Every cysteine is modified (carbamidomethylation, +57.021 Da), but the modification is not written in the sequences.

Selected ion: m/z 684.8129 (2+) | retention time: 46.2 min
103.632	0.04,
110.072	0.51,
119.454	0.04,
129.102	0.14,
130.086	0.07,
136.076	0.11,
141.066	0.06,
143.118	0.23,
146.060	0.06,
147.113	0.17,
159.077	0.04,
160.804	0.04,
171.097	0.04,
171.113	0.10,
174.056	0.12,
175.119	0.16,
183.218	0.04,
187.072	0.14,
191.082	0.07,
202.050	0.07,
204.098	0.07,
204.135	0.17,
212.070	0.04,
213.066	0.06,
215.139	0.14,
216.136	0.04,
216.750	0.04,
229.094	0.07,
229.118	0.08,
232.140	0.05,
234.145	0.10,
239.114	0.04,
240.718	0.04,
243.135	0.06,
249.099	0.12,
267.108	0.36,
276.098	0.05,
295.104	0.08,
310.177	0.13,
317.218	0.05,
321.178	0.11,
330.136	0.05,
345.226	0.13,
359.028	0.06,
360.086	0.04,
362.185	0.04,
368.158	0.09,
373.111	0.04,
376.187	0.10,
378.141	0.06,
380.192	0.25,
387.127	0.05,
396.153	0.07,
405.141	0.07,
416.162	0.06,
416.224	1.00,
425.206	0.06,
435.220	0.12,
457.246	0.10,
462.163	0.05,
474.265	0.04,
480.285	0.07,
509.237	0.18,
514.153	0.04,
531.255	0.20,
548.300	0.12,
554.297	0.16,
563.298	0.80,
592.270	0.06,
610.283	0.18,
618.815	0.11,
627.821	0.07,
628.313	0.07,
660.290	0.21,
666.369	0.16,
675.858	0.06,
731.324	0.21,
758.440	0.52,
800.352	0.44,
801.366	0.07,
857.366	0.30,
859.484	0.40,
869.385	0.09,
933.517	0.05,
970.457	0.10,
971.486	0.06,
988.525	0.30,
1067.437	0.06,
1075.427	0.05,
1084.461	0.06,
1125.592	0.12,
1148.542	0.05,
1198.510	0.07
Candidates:
* AVNNTDNCYLGK, probability 0.90
Calculated monoisotopic mass: 1367.6140 Da | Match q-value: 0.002 | Observed mass: 1367.611 Da
Identified fragments: y1-H2O at 129.102; y1-NH3 at 130.086; Imm-Y at 136.076; a2 at 143.118; y1 at 147.113; b2 at 171.113; y2 at 204.135; y3 at 317.218; y4 at 480.285; y7 at 869.385; y9-NH3 at 1067.437; y9 at 1084.461; y10 at 1198.510
Looks chimeric with: IEHETPLLNSSK, charge 2, m/z 684.36; its peaks: y2 at 234.145; b2 at 243.135; y3 at 321.178; b3 at 380.192; y4 at 435.220; b4 at 509.237; y5 at 548.300; b5 at 610.283; y7 at 758.440; y8 at 859.484; y9 at 988.525; y10 at 1125.592

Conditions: The peptides result from digestion with trypsin. Which fragmentation method? HCD.